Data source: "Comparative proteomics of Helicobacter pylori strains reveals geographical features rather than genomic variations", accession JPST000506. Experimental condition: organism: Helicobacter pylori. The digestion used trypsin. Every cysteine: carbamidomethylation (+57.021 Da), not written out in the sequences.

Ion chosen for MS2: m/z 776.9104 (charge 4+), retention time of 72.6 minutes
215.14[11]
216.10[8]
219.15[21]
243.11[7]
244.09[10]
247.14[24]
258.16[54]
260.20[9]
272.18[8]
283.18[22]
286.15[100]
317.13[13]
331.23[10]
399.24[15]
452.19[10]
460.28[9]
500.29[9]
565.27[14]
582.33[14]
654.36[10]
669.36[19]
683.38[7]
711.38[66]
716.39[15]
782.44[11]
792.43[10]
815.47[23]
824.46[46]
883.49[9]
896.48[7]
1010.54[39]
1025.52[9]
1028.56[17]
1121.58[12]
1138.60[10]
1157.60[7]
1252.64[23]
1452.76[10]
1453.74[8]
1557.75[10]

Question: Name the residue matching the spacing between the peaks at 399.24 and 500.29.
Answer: The spacing comes out at 101.05. That corresponds to threonine (T), residue mass 101.05.

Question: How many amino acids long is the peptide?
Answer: 28 amino acid residues.

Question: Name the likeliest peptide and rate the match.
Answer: VWLTPGKGELSINEQSLNQWLGGHEAIK
Match probability: 99%
Competing matches: -

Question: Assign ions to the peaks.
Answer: [(215.14, "int LT"), (216.10, "int QS"), (243.11, "int NQ"), (244.09, "int NE"), (258.16, "a2"), (260.20, "y2"), (283.18, "int PGK"), (286.15, "b2"), (331.23, "y3"), (399.24, "b3"), (460.28, "y4"), (500.29, "b4"), (582.33, "int PGKGEL"), (654.36, "b6"), (711.38, "y7"), (824.46, "y8"), (1010.54, "y9"), (1121.58, "y10-NH3"), (1138.60, "y10"), (1252.64, "y11"), (1452.76, "y13"), (1453.74, "y13 isotope")]

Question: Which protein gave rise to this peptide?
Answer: Small ribosomal subunit protein uS9 (rpsI, P66637, Helicobacter pylori), residues 17 to 44.

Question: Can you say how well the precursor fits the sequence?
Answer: The m/z should be 776.9095 in theory, so the error is +1.1 ppm.

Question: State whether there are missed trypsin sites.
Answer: 1, after K7.